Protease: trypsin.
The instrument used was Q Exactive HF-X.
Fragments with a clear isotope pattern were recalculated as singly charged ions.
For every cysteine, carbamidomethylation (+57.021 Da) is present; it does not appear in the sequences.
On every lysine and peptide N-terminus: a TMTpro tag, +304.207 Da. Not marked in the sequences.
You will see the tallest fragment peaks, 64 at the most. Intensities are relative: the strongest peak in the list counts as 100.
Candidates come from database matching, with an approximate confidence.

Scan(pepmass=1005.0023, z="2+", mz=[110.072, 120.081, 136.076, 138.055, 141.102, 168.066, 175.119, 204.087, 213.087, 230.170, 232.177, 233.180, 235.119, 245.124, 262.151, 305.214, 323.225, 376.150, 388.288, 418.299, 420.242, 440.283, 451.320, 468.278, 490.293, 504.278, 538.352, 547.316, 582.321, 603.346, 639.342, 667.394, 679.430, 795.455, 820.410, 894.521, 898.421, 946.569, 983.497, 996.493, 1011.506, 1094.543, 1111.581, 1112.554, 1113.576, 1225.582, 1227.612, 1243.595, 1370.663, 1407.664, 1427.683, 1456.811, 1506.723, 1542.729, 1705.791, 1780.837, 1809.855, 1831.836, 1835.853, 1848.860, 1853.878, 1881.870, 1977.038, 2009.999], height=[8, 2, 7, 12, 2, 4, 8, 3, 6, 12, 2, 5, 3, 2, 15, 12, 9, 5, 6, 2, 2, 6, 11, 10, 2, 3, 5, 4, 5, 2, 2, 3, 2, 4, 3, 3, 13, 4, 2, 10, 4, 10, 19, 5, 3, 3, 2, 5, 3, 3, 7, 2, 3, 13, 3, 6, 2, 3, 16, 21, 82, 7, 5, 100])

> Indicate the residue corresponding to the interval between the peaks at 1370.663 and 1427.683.
The residue mass of glycine (G) is 57.021, which matches the gap of 57.020.

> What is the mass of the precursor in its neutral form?
Take the m/z, subtract 1.00728, multiply what remains by 2, and you get 2007.990 Da.

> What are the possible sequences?
#1 YNGGSDITMYVLESR [secure, 99%]

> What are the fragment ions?
Imm-Y 136.076, y1 175.119, y2-NH3 245.124, y2 262.151, tag ion 305.214, a1 440.283, b1 468.278, y4 504.278, b2 582.321, y5 603.346, b3 639.342, b6 898.421, prec-NH3^2+ 996.493, b7 1011.506, b8-H2O 1094.543, y9 1111.581, b8 1112.554, b9-H2O 1225.582, b9 1243.595, y12 1370.663, y13 1427.683

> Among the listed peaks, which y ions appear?
y1, y2, y4, y5, y9, y12 and y13.